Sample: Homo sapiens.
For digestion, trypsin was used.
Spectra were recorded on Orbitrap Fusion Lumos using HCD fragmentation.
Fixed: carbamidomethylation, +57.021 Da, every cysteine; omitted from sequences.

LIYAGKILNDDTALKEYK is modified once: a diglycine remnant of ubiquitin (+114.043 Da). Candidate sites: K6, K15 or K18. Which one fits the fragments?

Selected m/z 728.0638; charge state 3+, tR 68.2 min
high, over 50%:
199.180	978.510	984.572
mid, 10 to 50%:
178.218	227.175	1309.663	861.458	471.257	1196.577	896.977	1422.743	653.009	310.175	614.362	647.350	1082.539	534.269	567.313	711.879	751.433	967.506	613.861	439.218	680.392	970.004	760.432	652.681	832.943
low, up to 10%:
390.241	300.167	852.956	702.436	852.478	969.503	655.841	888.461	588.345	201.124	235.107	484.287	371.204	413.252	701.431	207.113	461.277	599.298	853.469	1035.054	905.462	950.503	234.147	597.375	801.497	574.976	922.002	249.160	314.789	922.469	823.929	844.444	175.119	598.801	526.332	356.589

y_9 at 1082.539, y_11 at 1309.663 and y_12 at 1422.743: consistent with K6, not with K15. Supporting ion data: y_2 at 310.175, y_11 at 1309.663 and y_12 at 1422.743. Fit: K6, not K18. Site: K6. Peptide: LIYAGK(+114.04)ILNDDTALKEYK.

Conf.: high
Peaks accounted for: [(199.180, "a_2"), (207.113, "YA-CO internal"), (227.175, "b_2"), (235.107, "YA internal"), (300.167, "GK(+114.04) internal"), (310.175, "y_2"), (371.204, "AGK(+114.04) internal"), (390.241, "b_3"), (413.252, "GK(+114.04)I internal"), (439.218, "y_3"), (461.277, "b_4"), (484.287, "AGK(+114.04)I internal"), (526.332, "GK(+114.04)IL internal"), (534.269, "YAGK(+114.04) internal"), (567.313, "y_4"), (598.801, "y_10++"), (680.392, "y_5"), (711.879, "y_12++"), (751.433, "y_6"), (760.432, "b_6"), (823.929, "y_13-H2O++"), (832.943, "y_13++"), (852.478, "y_7"), (852.956, "y_14-NH3++"), (861.458, "y_14++"), (888.461, "y_15-NH3++"), (896.977, "y_15++"), (967.506, "y_8"), (969.503, "y_16-H2O++"), (970.004, "y_16-NH3++"), (978.510, "y_16++"), (1035.054, "y_17++"), (1082.539, "y_9"), (1196.577, "y_10"), (1309.663, "y_11"), (1422.743, "y_12")]